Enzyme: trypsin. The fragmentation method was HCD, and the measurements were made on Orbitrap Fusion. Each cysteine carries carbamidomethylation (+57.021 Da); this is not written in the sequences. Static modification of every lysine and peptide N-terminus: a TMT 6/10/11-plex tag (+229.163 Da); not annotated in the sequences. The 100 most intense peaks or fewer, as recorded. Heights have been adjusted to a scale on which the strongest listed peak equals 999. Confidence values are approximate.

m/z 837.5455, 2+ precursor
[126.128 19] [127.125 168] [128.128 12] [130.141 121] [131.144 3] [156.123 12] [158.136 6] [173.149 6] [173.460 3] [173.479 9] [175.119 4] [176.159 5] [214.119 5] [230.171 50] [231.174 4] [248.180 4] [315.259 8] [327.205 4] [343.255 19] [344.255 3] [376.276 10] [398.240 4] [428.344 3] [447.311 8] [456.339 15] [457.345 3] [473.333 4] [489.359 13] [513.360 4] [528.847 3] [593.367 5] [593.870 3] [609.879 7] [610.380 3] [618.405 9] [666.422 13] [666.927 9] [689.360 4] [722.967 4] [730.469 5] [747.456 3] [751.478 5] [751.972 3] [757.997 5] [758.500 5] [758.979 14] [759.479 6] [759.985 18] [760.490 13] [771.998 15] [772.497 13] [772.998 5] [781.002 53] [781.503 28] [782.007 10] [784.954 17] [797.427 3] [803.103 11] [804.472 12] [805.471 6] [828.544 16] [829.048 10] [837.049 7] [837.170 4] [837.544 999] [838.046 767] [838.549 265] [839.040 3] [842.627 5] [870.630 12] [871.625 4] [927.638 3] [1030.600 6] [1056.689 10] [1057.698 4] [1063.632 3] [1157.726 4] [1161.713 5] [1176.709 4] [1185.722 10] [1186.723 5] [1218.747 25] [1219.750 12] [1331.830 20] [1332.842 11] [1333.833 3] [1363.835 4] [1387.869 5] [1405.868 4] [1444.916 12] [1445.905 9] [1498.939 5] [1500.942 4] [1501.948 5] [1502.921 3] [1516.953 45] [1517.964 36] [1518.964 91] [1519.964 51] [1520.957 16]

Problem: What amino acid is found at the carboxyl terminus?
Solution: Leucine or isoleucine, written L/I.

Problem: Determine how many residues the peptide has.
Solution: The peptide has 9 residues.

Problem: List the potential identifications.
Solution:
  LLGKGEEKL: 99%

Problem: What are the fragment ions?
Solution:
837.54	parent++
838.05	parent++ M+1
838.55	parent++ M+2
127.13	tag reporter
130.14	tag reporter
230.17	whole tag
1218.75	y7
1331.83	y8
343.26	b1
126.13	tag reporter
828.54	parent-H2O++
456.34	b2
772.00	b8++
666.42	y8++
772.50	b8++ M+1
489.36	y2
870.63	b4
1219.75	y7 M+1
804.47	y5
128.13	tag reporter
1332.84	y8 M+1
1185.72	b7
829.05	parent-H2O++ M+1
1056.69	b6
618.41	y3
666.93	y8++ M+1
315.26	a1
609.88	y7++
805.47	y5 M+1
773.00	b8++ M+2
1186.72	b7 M+1
593.37	b7++
842.63	a4
1161.71	y6
1057.70	b6 M+1
231.17	whole tag M+1
513.36	b3
1157.73	a7
131.14	tag reporter
593.87	b7++ M+1
747.46	y4
428.34	a2
457.35	b2 M+1
610.38	y7++ M+1
344.26	b1 M+1
528.85	b6++
927.64	b5

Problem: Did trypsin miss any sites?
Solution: 2 missed: after K4 and K8.

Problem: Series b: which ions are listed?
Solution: b1, b2, b3, b4, b5, b6, b7 and b8.

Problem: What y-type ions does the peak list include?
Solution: y2, y3, y4, y5, y6, y7 and y8.